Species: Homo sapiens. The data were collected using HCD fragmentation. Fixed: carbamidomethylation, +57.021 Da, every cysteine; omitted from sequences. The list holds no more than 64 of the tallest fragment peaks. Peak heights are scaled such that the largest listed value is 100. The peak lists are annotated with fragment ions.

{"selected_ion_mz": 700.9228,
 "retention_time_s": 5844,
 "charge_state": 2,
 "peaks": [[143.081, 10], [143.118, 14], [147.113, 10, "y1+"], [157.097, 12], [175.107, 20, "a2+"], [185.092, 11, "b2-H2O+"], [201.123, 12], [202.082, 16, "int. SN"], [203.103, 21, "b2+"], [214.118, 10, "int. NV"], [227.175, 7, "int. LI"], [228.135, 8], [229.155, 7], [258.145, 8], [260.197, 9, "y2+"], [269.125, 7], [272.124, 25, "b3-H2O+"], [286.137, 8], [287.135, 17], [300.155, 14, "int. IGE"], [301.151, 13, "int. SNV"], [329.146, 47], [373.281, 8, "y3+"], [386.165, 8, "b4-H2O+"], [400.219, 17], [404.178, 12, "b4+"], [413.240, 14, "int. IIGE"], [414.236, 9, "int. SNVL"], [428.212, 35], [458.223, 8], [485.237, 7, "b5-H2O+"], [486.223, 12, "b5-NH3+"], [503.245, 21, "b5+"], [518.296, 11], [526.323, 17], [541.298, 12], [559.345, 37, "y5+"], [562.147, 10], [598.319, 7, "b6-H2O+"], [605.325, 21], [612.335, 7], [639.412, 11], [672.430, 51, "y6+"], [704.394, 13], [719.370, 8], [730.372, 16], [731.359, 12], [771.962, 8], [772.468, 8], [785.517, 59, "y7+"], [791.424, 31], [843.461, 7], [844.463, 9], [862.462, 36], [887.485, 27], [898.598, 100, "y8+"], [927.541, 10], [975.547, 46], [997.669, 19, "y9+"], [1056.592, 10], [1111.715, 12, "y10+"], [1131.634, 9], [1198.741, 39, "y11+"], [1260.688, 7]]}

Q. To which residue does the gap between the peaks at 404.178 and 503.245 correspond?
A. Difference 99.067, in line with valine (V) (residue mass 99.068).

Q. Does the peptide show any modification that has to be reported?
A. None.

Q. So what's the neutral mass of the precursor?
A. Computed: 1399.831 Da. Method: (m/z − 1.00728) × 2.

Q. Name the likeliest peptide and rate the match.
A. TTSNVLIIGELLK (confidence 99%)

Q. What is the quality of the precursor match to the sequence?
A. Calculated m/z: 700.9216; error: +1.7 ppm.

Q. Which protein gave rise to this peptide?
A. T-complex protein 1 subunit zeta (CCT6A, P40227), residues 92 to 104 (other genes whose proteins hold it: 1).

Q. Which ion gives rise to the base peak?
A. The m/z 898.598 peak is y8+, meaning the last 8 residues (LIIGELLK), charge 1+.

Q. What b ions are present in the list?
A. b2, b4 and b5.